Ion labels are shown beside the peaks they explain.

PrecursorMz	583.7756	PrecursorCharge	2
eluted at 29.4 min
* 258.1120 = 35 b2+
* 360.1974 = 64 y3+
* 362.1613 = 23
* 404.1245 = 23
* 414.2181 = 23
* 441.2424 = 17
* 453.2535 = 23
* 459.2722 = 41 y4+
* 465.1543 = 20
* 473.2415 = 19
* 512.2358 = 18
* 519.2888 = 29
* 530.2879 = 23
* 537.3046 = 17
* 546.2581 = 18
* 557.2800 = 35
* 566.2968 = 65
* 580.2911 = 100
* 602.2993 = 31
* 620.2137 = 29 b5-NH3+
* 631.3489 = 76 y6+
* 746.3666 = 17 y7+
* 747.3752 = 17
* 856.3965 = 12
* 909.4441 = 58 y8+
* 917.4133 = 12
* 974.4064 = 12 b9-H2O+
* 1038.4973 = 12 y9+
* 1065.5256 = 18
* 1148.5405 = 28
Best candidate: QEYDTAVANR
Est. probability: 99%
Elemental formula: C48H75N15O19; Monoisotopic mass: 1165.5364 Da; Precursor error: +0.2 ppm; Matched intensity: 38%; Precursor neutral mass: 1165.537 Da; Order taken from the database: T5-A6, A8-R10

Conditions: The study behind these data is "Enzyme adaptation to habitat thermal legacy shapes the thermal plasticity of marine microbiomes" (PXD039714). The sample: organism: marine sediment microbial community; material: marine sediment proteome. The enzyme used for digestion was trypsin. The experiment used TripleTOF 5600 as its mass spectrometer.